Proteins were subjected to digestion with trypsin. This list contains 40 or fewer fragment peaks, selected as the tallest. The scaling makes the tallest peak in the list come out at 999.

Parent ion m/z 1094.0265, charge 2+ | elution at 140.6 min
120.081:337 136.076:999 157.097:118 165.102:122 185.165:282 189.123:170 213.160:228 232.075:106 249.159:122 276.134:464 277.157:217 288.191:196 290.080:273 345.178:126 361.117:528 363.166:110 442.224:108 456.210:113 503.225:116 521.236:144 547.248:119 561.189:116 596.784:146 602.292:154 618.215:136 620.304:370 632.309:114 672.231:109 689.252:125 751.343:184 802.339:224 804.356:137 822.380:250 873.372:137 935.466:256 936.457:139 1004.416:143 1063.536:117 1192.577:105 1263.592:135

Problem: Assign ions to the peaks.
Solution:
189.123 → y2 +GL
288.191 → y3 +V
276.134 → b2 +FQ
363.166 → b3 +S
521.236 → b5 +SA
620.304 → b6 +V
751.343 → b7 +M
822.380 → b8 +A
935.466 → b9 +L
1263.592 → b12 +QEA
503.225 → b5-H2O
602.292 → b6-H2O
157.097 → int. VG
185.165 → int. LV-CO
213.160 → int. LV
232.075 → int. AC[Carbamidomethyl]
249.159 → int. YL-CO
277.157 → int. YL
290.080 → int. C[Carbamidomethyl]E
345.178 → int. SSAV
361.117 → int. EAC[Carbamidomethyl]
120.081 → Imm-F
136.076 → Imm-Y

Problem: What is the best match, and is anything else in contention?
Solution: FQSSAVMALQEAC[Carbamidomethyl]EAYLVGL (confidence 99%)

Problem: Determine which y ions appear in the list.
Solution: y2 and y3.

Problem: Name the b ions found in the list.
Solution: b2, b3, b5, b6, b7, b8, b9 and b12.